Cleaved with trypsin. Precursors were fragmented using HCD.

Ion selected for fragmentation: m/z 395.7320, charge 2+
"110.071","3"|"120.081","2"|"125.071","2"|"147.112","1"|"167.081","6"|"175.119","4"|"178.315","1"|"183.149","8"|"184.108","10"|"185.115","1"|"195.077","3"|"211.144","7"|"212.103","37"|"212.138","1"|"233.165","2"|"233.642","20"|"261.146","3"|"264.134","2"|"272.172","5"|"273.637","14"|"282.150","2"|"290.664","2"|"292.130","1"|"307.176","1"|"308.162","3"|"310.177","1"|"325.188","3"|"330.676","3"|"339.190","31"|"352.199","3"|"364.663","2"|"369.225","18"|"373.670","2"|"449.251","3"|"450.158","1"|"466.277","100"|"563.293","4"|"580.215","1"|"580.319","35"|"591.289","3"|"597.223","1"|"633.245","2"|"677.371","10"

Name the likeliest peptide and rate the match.
- LPNPPPR (99%)

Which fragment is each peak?
  175.119 y1
  272.172 y2
  369.225 y3
  466.277 y4
  233.642 y4^2
  580.319 y5
  290.664 y5^2
  677.371 y6
  339.190 y6^2
  211.144 b2
  325.188 b3
  352.199 y3-NH3
  449.251 y4-NH3
  563.293 y5-NH3
  282.150 y5-NH3^2
  330.676 y6-NH3^2
  307.176 b3-H2O
  308.162 b3-NH3
  183.149 a2
  184.108 internal PN-CO
  212.103 internal PN

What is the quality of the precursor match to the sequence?
Against the calculated m/z of 395.7321, the error is -0.3 ppm.

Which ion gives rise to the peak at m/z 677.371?
m/z 677.371: y6, the last 6 residues (PNPPPR), charge 1+.